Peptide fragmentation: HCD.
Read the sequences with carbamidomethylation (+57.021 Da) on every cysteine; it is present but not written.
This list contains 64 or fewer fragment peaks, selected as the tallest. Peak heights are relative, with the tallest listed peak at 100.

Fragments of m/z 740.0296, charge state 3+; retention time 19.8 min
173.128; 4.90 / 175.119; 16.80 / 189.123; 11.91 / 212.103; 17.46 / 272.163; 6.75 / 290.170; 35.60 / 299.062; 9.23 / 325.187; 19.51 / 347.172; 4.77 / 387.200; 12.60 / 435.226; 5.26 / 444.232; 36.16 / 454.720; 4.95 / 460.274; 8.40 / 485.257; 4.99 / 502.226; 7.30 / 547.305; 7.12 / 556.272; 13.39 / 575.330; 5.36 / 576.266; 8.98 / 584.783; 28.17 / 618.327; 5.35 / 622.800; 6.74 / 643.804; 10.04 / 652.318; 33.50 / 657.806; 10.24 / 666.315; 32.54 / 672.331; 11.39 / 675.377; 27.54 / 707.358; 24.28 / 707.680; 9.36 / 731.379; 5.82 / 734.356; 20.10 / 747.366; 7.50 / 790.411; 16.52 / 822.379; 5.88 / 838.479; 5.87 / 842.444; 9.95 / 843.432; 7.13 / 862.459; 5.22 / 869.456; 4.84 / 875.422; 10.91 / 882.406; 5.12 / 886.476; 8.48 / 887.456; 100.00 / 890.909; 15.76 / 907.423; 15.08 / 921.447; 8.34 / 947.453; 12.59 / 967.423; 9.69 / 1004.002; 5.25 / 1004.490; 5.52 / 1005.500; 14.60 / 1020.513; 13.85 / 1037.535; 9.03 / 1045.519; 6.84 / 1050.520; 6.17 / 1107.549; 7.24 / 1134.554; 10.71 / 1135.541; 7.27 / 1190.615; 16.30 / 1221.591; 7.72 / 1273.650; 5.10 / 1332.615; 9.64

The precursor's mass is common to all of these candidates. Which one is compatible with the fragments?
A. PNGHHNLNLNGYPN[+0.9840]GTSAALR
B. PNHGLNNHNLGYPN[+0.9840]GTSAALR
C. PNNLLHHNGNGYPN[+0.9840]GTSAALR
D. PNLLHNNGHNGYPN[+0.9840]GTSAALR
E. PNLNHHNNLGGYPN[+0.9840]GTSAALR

Select D (PNLLHNNGHNGYPN[+0.9840]GTSAALR). The number of matched b and y ions is 13 for A, 13 for B, 13 for C, 17 for D and 14 for E.

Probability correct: 0.99
Marked peaks: 175.119 is y1; 675.377 is y7; 790.411 is y8; 887.456 is y9; 444.232 is y9++; 1050.520 is y10; 1107.549 is y11; 1221.591 is y12; 822.379 is y16++; 890.909 is y17++; 947.453 is y18++; 707.680 is y20+++; 212.103 is b2; 325.187 is b3; 575.330 is b5; 556.272 is b10++; 584.783 is b11++; 666.315 is b12++; 435.226 is y9-H2O++; 576.266 is b11-NH3++; 657.806 is b12-NH3++; 734.356 is prec-NH3+++